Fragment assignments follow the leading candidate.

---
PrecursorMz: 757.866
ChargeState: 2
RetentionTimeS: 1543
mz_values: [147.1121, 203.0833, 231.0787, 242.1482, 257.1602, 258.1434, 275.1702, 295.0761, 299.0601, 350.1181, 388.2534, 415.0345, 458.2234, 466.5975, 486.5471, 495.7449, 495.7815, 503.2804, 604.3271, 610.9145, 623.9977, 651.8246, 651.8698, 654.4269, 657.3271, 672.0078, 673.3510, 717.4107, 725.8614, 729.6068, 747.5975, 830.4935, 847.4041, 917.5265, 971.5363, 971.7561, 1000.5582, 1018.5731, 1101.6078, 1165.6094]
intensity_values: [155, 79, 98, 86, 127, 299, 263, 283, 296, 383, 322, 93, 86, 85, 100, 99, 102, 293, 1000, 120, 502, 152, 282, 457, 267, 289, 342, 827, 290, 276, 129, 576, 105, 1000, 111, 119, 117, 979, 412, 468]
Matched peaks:
- y1+ +K, 147.11
- y2+ +Q, 275.17
- y3+ +L, 388.25
- y4+ +D, 503.28
- y5+ +T, 604.33
- y6+ +I, 717.41
- y7+ +I, 830.49
- y8+ +S, 917.53
- y9+ +T, 1018.57
- y10+ +M[Oxidation], 1165.61
- b2+ +MA, 203.08
- b3+ +M[Oxidation], 350.12
- y2-H2O+, 257.16
- y2-NH3+, 258.14
- y9-H2O+, 1000.56
- y10-CH4SO+, 1101.61
- b8-CH4SO+, 847.40
- p-CH4SO++, 725.86
- int(LQ), 242.15
- int(M[Oxidation]M[Oxidation]), 295.08
- int(TDLQ), 458.22
Likeliest peptide: MAM[Oxidation]M[Oxidation]TSIITDLQK 90%; M[Oxidation]AMM[Oxidation]TSIITDLQK 5%
The site of the modification is ambiguous.
Modified residues: oxidation on M3 and oxidation on M4; Molecular formula: C62H111N15O22S3; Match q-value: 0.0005; Protein match: Clathrin heavy chain (SS50377_14164, V6LQ88); Residues: 1819-1831; Taxon: Spironucleus salmonicida; Measured neutral mass: 1513.717 Da; Order not shown by the fragments: M1-A2

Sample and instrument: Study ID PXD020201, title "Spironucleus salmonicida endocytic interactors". Material from Spironucleus salmonicida was analysed. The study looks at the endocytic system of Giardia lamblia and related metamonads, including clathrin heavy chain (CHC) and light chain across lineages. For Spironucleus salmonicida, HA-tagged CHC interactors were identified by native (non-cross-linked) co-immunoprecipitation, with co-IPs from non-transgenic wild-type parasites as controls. Experimental condition: extract: native anti-HA co-immunoprecipitation eluate. Peptides were generated by digestion with trypsin. The experiment used Orbitrap Fusion Lumos as its mass spectrometer.